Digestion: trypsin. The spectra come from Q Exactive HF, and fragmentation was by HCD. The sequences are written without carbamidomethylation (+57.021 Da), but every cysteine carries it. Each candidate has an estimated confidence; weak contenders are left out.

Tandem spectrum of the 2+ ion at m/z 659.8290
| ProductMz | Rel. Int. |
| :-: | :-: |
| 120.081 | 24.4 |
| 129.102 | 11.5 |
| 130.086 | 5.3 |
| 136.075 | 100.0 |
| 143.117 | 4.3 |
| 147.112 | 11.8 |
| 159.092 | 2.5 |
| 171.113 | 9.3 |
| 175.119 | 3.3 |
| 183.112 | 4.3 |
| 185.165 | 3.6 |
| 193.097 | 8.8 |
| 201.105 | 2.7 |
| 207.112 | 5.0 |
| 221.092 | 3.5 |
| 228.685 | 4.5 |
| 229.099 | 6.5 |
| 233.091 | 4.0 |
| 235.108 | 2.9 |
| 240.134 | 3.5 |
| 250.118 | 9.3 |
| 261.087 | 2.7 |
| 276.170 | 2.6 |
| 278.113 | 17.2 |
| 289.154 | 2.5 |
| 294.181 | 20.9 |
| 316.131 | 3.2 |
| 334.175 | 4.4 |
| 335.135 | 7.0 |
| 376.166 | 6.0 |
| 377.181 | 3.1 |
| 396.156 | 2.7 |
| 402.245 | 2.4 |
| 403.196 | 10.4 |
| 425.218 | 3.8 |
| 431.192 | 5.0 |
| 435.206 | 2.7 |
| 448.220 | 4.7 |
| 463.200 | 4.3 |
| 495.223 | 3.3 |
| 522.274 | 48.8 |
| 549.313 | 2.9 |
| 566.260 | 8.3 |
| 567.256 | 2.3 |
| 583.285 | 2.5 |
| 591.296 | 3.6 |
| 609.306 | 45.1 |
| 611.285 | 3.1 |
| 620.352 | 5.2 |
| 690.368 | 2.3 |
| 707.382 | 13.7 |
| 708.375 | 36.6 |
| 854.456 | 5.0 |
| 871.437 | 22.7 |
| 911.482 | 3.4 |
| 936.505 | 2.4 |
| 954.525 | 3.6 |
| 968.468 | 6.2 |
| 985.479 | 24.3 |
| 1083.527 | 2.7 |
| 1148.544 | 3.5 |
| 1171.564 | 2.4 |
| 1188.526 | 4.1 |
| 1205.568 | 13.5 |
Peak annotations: y1 +K at 147.112; y2 +F at 294.181; y3 +M at 425.218; y4 +P at 522.274; y5 +S at 609.306; y6 +V at 708.375; y7 +Y at 871.437; y8 +N at 985.479; y9 +Y at 1148.544; y10 +G at 1205.568; b2 +LG at 171.113; b3 +Y at 334.175; b4 +N at 448.220; b5 +Y at 611.285; y1-H2O at 129.102; y1-NH3 at 130.086; y2-H2O at 276.170; y5-H2O at 591.296; y6-H2O at 690.368; y9-NH3²⁺ at 566.260; b4-NH3 at 431.192; a2 at 143.117; a5 at 583.285; GY-CO internal at 193.097; PM-CO internal at 201.105; GY internal at 221.092; PM internal at 229.099; YN-CO internal at 250.118; YN internal at 278.113; SPM internal at 316.131; GYN internal at 335.135; PMF internal at 376.166; NYV internal at 377.181; SPMF internal at 463.200; imm. F at 120.081; imm. Y at 136.075
Potential peptides:
#1 LGYNYVSPMFK	firm, 99%
Mass error: +0.5 ppm; Share of listed intensity explained: 81%; Stretches of unproven order: none